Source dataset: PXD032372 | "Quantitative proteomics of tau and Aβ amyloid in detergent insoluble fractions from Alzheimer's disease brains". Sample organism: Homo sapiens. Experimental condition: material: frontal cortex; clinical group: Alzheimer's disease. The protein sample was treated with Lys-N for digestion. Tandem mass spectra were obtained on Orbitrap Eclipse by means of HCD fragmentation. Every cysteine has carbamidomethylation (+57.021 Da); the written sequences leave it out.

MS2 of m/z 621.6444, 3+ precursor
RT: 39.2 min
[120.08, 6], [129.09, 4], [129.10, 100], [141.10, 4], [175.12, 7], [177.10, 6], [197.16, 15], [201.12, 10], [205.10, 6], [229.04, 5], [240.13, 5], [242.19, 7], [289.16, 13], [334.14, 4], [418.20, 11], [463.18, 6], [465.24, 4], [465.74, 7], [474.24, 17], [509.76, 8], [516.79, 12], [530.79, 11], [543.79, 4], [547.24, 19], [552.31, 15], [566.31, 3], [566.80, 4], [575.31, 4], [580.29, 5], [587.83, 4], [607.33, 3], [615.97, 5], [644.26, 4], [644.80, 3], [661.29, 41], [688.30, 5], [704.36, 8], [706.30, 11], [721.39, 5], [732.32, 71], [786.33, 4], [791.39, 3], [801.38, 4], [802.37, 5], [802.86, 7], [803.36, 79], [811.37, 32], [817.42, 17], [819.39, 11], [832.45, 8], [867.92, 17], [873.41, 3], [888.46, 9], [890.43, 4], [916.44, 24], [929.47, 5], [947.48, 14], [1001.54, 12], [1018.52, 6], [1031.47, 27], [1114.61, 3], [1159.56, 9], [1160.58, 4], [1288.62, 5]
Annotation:
* 175.12 = y1 +R
* 289.16 = y2 +N
* 418.20 = y3 +E
* 547.24 = y4 +E
* 661.29 = y5 +N
* 732.32 = y6 +A
* 803.36 = y7 +A
* 916.44 = y8 +I
* 1031.47 = y9 +D
* 1159.56 = y10 +K
* 580.29 = y10^2
* 1288.62 = y11 +E
* 644.80 = y11^2
* 811.37 = y14^2 +GFE
* 867.92 = y15^2 +I
* 242.19 = b2 +KI
* 575.31 = b5 +GFE
* 704.36 = b6 +E
* 832.45 = b7 +K
* 947.48 = b8 +D
* 474.24 = b8^2
* 530.79 = b9^2 +I
* 566.31 = b10^2 +A
* 644.26 = y5-17
* 786.33 = y7-17
* 802.37 = y14-18^2
* 802.86 = y14-17^2
* 141.10 = b3-18^2
* 929.47 = b8-18
* 465.24 = b8-18^2
* 465.74 = b8-17^2
* 615.97 = prec-17^3
* 177.10 = internal GF-28
* 205.10 = internal GF
* 334.14 = internal GFE
* 463.18 = internal GFEE
* 120.08 = imm(F)
Best hit: KIGFEEKDIAANEENR
Confidence: 99%
Modifications: none
Precursor mass error: -3.0 ppm
Intensity explained: 64%
Cleavages seen: 13 of 15
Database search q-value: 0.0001
Protein match: Adapter SH3BGRL (SH3BGRL, O75368)